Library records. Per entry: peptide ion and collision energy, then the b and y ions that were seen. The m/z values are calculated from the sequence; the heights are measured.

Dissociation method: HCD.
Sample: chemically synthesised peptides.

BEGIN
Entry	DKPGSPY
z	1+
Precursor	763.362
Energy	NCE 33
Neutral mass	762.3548
(244.129; 0.05) b2+,
(279.134; 0.94) y2+,
(366.166; 0.22) y3+,
(398.203; 0.14) b4+,
(485.235; 0.23) b5+,
(520.240; 1.00) y5+,
(648.335; 0.07) y6+
END

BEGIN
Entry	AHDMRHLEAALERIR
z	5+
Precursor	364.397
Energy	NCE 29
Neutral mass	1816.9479
(175.119; 0.39) y1+,
(209.103; 0.24) b2+,
(222.656; 0.15) y3++,
(250.115; 0.05) b6+++,
(253.161; 0.02) y6+++,
(287.177; 0.07) y4++,
(288.203; 0.10) y2+,
(306.140; 0.04) b5++,
(324.130; 0.20) b3+,
(330.824; 0.07) b8+++,
(343.719; 0.29) y5++,
(374.669; 0.35) b6++,
(379.238; 0.48) y6++,
(414.756; 1.00) y7++,
(431.211; 0.05) b7++,
(455.269; 0.04) y11+++,
(479.277; 0.55) y8++,
(495.732; 0.16) b8++,
(498.949; 0.12) y12+++,
(535.819; 0.12) y9++,
(537.291; 0.17) y13+++,
(566.769; 0.02) b10++,
(604.349; 0.05) y10++,
(611.272; 0.10) b5+,
(686.431; 0.02) y5+,
(748.331; 0.07) b6+
END

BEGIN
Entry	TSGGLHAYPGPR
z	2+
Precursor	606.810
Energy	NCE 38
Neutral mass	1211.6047
(175.119; 0.09) y1+,
(189.087; 0.07) b2+,
(272.172; 0.04) y2+,
(303.130; 0.15) b4+,
(329.193; 0.07) y3+,
(399.206; 0.41) y7++,
(416.214; 0.03) b5+,
(426.246; 0.70) y4+,
(455.748; 0.01) y8++,
(484.259; 0.02) y9++,
(512.770; 0.07) y10++,
(553.273; 0.10) b6+,
(556.286; 0.10) y11++,
(589.309; 0.54) y5+,
(624.310; 0.09) b7+,
(660.346; 1.00) y6+,
(787.373; 0.04) b8+,
(797.405; 0.58) y7+,
(910.489; 0.05) y8+,
(967.511; 0.05) y9+,
(1024.532; 0.18) y10+,
(1111.564; 0.04) y11+
END

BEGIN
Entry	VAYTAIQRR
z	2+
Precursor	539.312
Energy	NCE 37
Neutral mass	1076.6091
(171.113; 0.68) b2+,
(175.119; 1.00) y1+,
(286.685; 0.05) y4++,
(322.204; 0.11) y5++,
(331.220; 0.05) y2+,
(334.176; 0.15) b3+,
(372.727; 0.25) y6++,
(435.224; 0.06) b4+,
(454.259; 0.72) y7++,
(459.279; 0.08) y3+,
(489.778; 0.82) y8++,
(506.261; 0.04) b5+,
(572.363; 0.16) y4+,
(619.345; 0.04) b6+,
(643.400; 0.19) y5+,
(744.448; 0.29) y6+,
(903.505; 0.12) b8+,
(907.511; 0.18) y7+,
(978.548; 0.10) y8+
END

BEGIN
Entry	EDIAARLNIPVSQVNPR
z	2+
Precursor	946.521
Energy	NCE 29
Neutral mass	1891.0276
(175.119; 0.02) y1+,
(245.077; 0.02) b2+,
(272.172; 0.07) y2+,
(358.161; 0.02) b3+,
(386.215; 0.01) y3+,
(429.198; 0.02) b4+,
(656.336; 0.03) b6+,
(696.907; 0.01) y12++,
(700.374; 0.01) y6+,
(732.426; 0.02) y13++,
(767.944; 0.02) y14++,
(824.486; 1.00) y15++,
(882.000; 0.12) y16++,
(883.463; 0.02) b8+,
(896.495; 0.16) y8+,
(996.547; 0.07) b9+,
(1009.579; 0.03) y9+,
(1123.622; 0.04) y10+,
(1192.668; 0.02) b11+,
(1236.706; 0.04) y11+,
(1506.828; 0.02) b14+,
(1620.870; 0.03) b15+
END

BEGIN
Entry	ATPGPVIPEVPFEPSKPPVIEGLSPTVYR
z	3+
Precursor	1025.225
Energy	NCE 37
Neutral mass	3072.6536
(173.092; 0.04) b2+,
(175.119; 0.08) y1+,
(327.166; 0.06) b4+,
(338.182; 0.03) y2+,
(424.219; 0.04) b5+,
(523.287; 0.02) b6+,
(538.298; 0.01) y4+,
(635.351; 0.14) y5+,
(665.872; 0.05) y12++,
(714.398; 0.72) y13++,
(722.383; 0.12) y6+,
(778.446; 0.04) y14++,
(835.467; 0.04) y7+,
(870.488; 0.12) y16++,
(892.489; 0.32) y8+,
(935.009; 0.02) y17++,
(1021.531; 0.21) y9+,
(1057.070; 0.16) y19++,
(1106.604; 0.04) y20++,
(1134.615; 0.18) y10+,
(1219.652; 0.11) y22++,
(1220.162; 0.15) b24++,
(1233.684; 0.06) y11+,
(1276.194; 0.01) y23++,
(1330.737; 0.25) y12+,
(1427.789; 1.00) y13+,
(1555.884; 0.03) y14+,
(1642.916; 0.02) y15+,
(1739.969; 0.27) y16+,
(1869.012; 0.01) y17+
END

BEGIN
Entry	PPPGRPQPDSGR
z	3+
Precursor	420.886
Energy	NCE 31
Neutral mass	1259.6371
(175.119; 0.02) y1+,
(195.113; 0.02) b2+,
(319.172; 0.19) y3+,
(485.247; 0.05) y9++,
(531.252; 0.04) y5+,
(533.773; 1.00) y10++,
(582.299; 0.54) y11++,
(756.363; 0.08) y7+
END

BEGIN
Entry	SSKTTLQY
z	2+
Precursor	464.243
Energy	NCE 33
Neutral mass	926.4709
(175.071; 0.09) b2+,
(182.081; 1.00) y1+,
(303.166; 0.08) b3+,
(309.676; 0.03) b6++,
(310.140; 0.07) y2+,
(373.706; 0.01) b7++,
(404.214; 0.11) b4+,
(505.262; 0.40) b5+,
(618.346; 0.35) b6+,
(746.404; 0.06) b7+,
(753.414; 0.06) y6+,
(840.446; 0.02) y7+
END

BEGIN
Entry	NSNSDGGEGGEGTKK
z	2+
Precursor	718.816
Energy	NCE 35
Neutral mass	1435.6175
(147.113; 0.37) y1+,
(202.082; 0.84) b2+,
(275.208; 0.25) y2+,
(316.125; 0.12) b3+,
(376.255; 0.05) y3+,
(403.157; 0.11) b4+,
(433.277; 0.35) y4+,
(460.228; 0.12) y10++,
(517.741; 0.05) y11++,
(562.320; 0.09) y5+,
(618.279; 0.11) y13++,
(619.341; 0.18) y6+,
(661.795; 0.12) y14++,
(676.362; 0.67) y7+,
(805.405; 0.22) y8+,
(862.427; 0.28) y9+,
(919.448; 1.00) y10+,
(1034.475; 0.56) y11+,
(1121.507; 0.60) y12+,
(1235.550; 0.24) y13+
END

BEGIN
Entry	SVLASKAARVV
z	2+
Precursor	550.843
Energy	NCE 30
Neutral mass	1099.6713
(118.086; 0.18) y1+,
(187.108; 0.43) b2+,
(300.192; 0.35) b3+,
(365.732; 0.07) y7++,
(371.229; 0.14) b4+,
(401.251; 0.29) y8++,
(442.769; 0.18) b9++,
(444.293; 0.12) y4+,
(457.793; 1.00) y9++,
(492.303; 0.08) b10++,
(507.327; 0.08) y10++,
(515.330; 0.35) y5+,
(643.425; 0.26) y6+,
(730.457; 0.56) y7+,
(801.494; 0.51) y8+,
(914.578; 0.33) y9+
END

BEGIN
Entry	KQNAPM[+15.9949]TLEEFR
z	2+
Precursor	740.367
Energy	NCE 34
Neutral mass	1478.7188
(175.119; 1.00) y1+,
(257.161; 0.37) b2+,
(322.187; 0.94) y2+,
(371.204; 0.19) b3+,
(442.241; 0.53) b4+,
(451.230; 0.28) y3+,
(519.750; 0.47) y8++,
(555.268; 0.06) y9++,
(580.273; 0.31) y4+,
(653.311; 0.03) b11++,
(693.357; 0.31) y5+,
(794.404; 0.37) y6+,
(941.440; 0.12) y7+,
(1038.492; 0.81) y8+,
(1109.530; 0.19) y9+,
(1223.573; 0.34) y10+,
(1351.631; 0.09) y11+
END

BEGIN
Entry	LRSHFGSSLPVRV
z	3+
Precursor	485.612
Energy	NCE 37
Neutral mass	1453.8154
(235.658; 0.16) y4++,
(247.645; 0.18) b4++,
(270.192; 0.05) b2+,
(274.187; 0.06) y2+,
(321.180; 0.12) b5++,
(349.690; 0.31) b6++,
(357.224; 0.05) b3+,
(373.256; 0.10) y3+,
(393.206; 0.12) b7++,
(436.722; 0.06) b8++,
(470.309; 1.00) y4+,
(494.283; 1.00) b4+,
(583.393; 0.11) y5+,
(641.352; 0.03) b5+,
(670.425; 0.14) y6+,
(698.373; 0.05) b6+,
(757.457; 0.15) y7+,
(814.478; 0.25) y8+,
(872.437; 0.04) b8+,
(961.547; 0.03) y9+,
(985.521; 0.01) b9+
END

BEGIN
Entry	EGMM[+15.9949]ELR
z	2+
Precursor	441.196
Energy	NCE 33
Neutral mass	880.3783
(175.119; 0.50) y1+,
(187.071; 0.06) b2+,
(282.644; 0.06) y4++,
(288.203; 1.00) y2+,
(348.164; 0.13) y5++,
(417.246; 0.94) y3+,
(564.281; 0.43) y4+,
(695.321; 0.08) y5+,
(752.343; 0.10) y6+
END